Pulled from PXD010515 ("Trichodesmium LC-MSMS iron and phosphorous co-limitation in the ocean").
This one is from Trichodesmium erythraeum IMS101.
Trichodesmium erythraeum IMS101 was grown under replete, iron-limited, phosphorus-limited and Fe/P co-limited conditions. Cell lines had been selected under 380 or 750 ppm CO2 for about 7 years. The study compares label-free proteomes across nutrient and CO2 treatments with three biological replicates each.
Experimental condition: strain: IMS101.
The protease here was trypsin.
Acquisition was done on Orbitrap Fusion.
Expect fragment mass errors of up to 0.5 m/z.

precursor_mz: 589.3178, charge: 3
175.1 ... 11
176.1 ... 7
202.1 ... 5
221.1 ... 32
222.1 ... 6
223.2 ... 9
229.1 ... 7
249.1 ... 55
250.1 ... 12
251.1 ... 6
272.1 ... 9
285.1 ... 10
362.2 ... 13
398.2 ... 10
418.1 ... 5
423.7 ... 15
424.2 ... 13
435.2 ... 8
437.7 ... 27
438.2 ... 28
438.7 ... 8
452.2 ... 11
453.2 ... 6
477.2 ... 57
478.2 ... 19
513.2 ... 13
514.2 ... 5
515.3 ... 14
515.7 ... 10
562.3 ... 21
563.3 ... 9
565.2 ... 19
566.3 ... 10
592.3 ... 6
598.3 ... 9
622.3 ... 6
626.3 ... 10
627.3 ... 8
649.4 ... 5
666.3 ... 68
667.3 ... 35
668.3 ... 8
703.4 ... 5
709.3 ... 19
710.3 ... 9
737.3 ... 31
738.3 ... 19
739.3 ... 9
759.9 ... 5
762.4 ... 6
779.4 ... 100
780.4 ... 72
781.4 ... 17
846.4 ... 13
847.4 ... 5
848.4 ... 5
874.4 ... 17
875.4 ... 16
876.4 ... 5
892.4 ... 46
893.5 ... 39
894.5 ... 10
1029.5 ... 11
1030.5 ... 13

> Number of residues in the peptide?
14 residues long.

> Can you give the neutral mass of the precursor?
Computed: 1764.932 Da. Method: (m/z − 1.00728) × 3.

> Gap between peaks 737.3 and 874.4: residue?
Gap: 137.1 | Match: histidine (H) | Residue mass: 137.1

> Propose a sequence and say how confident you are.
[Gln->pyro-Glu]-QHLDLFHIITLYNR (confident)

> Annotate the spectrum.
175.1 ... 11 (y(1))
176.1 ... 7 (?)
202.1 ... 5 (?)
221.1 ... 32 (a(2))
222.1 ... 6 (?)
223.2 ... 9 (?)
229.1 ... 7 (?)
249.1 ... 55 (b(2))
250.1 ... 12 (?)
251.1 ... 6 (?)
272.1 ... 9 (y(2)-NH3)
285.1 ... 10 (?)
362.2 ... 13 (b(3))
398.2 ... 10 (?)
418.1 ... 5 (?)
423.7 ... 15 (?)
424.2 ... 13 (?)
435.2 ... 8 (y(3)-NH3)
437.7 ... 27 (b(7)^2)
438.2 ... 28 (?)
438.7 ... 8 (?)
452.2 ... 11 (y(3))
453.2 ... 6 (?)
477.2 ... 57 (b(4))
478.2 ... 19 (b(4) M+1)
513.2 ... 13 (?)
514.2 ... 5 (?)
515.3 ... 14 (y(8)^2)
515.7 ... 10 (?)
562.3 ... 21 (a(5))
563.3 ... 9 (?)
565.2 ... 19 (y(4))
566.3 ... 10 (y(4) M+1)
592.3 ... 6 (b(10)-H2O^2)
598.3 ... 9 (?)
622.3 ... 6 (?)
626.3 ... 10 (?)
627.3 ... 8 (?)
649.4 ... 5 (?)
666.3 ... 68 (y(5))
667.3 ... 35 (y(5) M+1)
668.3 ... 8 (?)
703.4 ... 5 (y(11)^2)
709.3 ... 19 (a(6))
710.3 ... 9 (?)
737.3 ... 31 (b(6))
738.3 ... 19 (?)
739.3 ... 9 (?)
759.9 ... 5 (?)
762.4 ... 6 (y(6)-NH3)
779.4 ... 100 (y(6))
780.4 ... 72 (?)
781.4 ... 17 (?)
846.4 ... 13 (?)
847.4 ... 5 (?)
848.4 ... 5 (?)
874.4 ... 17 (b(7))
875.4 ... 16 (?)
876.4 ... 5 (?)
892.4 ... 46 (y(7))
893.5 ... 39 (?)
894.5 ... 10 (?)
1029.5 ... 11 (y(8))
1030.5 ... 13 (?)

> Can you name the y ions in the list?
y1, y3, y4, y5, y6, y7, y8 and y11.

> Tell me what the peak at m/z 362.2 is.
The ion observed at m/z 362.2 is b(3). It represents the first 3 residues (QHL), charge 1+.

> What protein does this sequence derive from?
Alpha-1,4 glucan phosphorylase (Tery_3694, Q10YB9), residues 577 to 590.

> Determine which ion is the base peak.
Identity of m/z 779.4: y(6) - the last 6 residues (ITLYNR), charge 1+.